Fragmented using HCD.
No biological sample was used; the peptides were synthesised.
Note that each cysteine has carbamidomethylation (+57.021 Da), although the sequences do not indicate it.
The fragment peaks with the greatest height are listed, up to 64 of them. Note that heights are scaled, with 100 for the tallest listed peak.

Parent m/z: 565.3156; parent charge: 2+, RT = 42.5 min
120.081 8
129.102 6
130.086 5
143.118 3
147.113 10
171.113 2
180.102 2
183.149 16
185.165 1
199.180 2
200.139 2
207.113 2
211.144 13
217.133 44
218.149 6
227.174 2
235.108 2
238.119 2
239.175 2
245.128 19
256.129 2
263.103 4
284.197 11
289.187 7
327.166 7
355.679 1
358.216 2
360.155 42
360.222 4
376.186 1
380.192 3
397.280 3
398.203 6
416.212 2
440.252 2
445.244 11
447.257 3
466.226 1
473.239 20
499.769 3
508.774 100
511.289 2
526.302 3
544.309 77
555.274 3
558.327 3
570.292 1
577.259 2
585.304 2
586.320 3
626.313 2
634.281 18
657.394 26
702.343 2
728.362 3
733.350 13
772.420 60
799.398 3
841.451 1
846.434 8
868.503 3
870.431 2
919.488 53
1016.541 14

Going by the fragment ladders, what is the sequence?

Since the precursor at m/z 565.3156 has charge 2+, its neutral mass is 1128.617 Da.

The y ions, taken from the C-terminus, build up from water plus a proton (19.018):
y1 147.113: +128.095 = K
y2 218.149: +71.036 = A
y3 289.187: +71.038 = A
y4 360.222: +71.035 = A
y5 447.257: +87.035 = S
y6 544.309: +97.052 = P
y7 657.394: +113.085 = L/I
y8 772.420: +115.026 = D
y9 919.488: +147.068 = F
y10 1016.541: +97.053 = P
From the last y ion to the intact peptide (MH+): 113.08 = L/I

The b ions, taken from the N-terminus, build up from a proton (1.007):
b2 211.144: +210.137 = a gap that could be L/I + P
b3 358.216: +147.072 = F
b4 473.239: +115.023 = D
b5 586.320: +113.081 = L/I
b? 841.451: +255.131 = an unread stretch
Remainder from the last b ion to MH+ minus water: 270.16 = a gap that could be N + R

Match: IPFDLPSAAAK, calculated mass 1128.618 Da. Caveat: nothing in these steps tells L from I.

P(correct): 99%
Assignments: 120.081 (F immonium) | 129.102 (y1-H2O) | 130.086 (y1-NH3) | 147.113 (y1) | 183.149 (a2) | 200.139 (y2-H2O) | 211.144 (b2) | 217.133 (int PF-CO) | 218.149 (y2) | 235.108 (int FD-CO) | 238.119 (int PSA-H2O) | 245.128 (int PF) | 256.129 (int PSA) | 263.103 (int FD) | 289.187 (y3) | 327.166 (int PSAA) | 358.216 (b3) | 360.155 (int PFD) | 360.222 (y4) | 376.186 (int FDL) | 398.203 (int PSAAA) | 445.244 (a4) | 447.257 (y5) | 473.239 (b4) | 499.769 (y10-H2O 2+) | 508.774 (y10 2+) | 526.302 (y6-H2O) | 544.309 (y6) | 558.327 (a5) | 570.292 (int PFDLP) | 586.320 (b5) | 657.394 (y7) | 772.420 (y8) | 841.451 (b8) | 919.488 (y9) | 1016.541 (y10)